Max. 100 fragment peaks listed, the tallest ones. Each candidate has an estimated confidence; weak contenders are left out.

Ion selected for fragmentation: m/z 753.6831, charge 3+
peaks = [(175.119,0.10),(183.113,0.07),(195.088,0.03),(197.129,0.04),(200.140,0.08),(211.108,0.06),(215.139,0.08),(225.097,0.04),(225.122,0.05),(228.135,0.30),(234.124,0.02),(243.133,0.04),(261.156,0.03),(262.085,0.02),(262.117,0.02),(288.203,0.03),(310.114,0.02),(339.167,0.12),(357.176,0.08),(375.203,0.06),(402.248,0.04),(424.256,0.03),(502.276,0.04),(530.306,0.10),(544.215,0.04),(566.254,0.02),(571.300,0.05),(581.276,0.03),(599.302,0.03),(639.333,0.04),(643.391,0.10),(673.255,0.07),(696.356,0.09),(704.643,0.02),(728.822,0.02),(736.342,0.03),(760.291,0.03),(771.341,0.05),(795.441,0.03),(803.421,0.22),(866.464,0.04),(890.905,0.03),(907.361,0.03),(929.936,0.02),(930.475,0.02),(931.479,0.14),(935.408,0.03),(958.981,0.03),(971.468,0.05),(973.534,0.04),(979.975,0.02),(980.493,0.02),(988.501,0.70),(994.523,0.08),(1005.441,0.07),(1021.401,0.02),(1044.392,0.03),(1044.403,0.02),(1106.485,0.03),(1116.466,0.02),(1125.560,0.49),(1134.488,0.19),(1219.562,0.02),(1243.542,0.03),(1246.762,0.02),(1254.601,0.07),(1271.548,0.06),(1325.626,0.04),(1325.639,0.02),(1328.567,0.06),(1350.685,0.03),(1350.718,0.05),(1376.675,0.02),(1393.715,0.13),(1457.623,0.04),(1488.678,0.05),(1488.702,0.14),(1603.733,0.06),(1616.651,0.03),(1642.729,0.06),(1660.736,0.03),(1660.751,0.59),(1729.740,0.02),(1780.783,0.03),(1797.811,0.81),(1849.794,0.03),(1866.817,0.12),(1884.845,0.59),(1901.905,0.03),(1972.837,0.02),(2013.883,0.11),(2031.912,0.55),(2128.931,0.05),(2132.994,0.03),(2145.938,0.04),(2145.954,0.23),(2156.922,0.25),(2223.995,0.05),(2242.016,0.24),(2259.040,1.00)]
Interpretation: LNFSHGDYAEHGQC[+57.0215]IQNLR - confident
Modifications: carbamidomethylation on C14 | Formula: C96H143N31O31S | Calculated mass: 2258.0287 Da | Backbone bonds with an ion: 18 of 18 | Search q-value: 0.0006 | Species: Enterobacter cloacae
What each peak is: 175.119 is y1 +R; 288.203 is y2 +L; 402.248 is y3 +N; 530.306 is y4 +Q; 643.391 is y5 +I; 803.421 is y6 +C[+57.0215]; 931.479 is y7 +Q; 988.501 is y8 +G; 1125.560 is y9 +H; 1254.601 is y10 +E; 1325.639 is y11 +A; 1488.702 is y12 +Y; 1603.733 is y13 +D; 1660.751 is y14 +G; 1797.811 is y15 +H; 1884.845 is y16 +S; 2031.912 is y17 +F; 2145.954 is y18 +N; 228.135 is b2 +LN; 375.203 is b3 +F; 771.341 is b7; 1005.441 is b9 +YA; 1134.488 is b10 +E; 1271.548 is b11 +H; 1328.567 is b12 +G; 728.822 is b13 2+ +Q; 1616.651 is b14 +C[+57.0215]; 1729.740 is b15 +I; 971.468 is y8-NH3; 736.342 is y12-NH3 2+; 1642.729 is y14-H2O; 1780.783 is y15-NH3; 890.905 is y15-NH3 2+; 1866.817 is y16-H2O; 2128.931 is y18-NH3; 211.108 is b2-NH3; 1116.466 is b10-H2O; 200.140 is a2; 1106.485 is a10; 2259.040 is parent; 195.088 is internal HG; 225.097 is internal SH; 234.124 is internal NF-CO; 262.117 is internal NF; 310.114 is internal HGD

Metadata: Source species: Enterobacter cloacae. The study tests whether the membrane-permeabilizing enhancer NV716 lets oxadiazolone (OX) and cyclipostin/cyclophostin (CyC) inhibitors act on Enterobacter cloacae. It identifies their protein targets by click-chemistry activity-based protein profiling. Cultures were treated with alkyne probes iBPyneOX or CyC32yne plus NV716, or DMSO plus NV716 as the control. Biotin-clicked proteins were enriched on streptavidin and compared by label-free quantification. Conditions of this sample: strain: ATCC 23355; material: cell lysate; extract: streptavidin enrichment of click-labelled proteins. The digesting enzyme was trypsin. Acquired on Q Exactive Plus. The software merged each recognised isotope cluster into one peak at charge 1.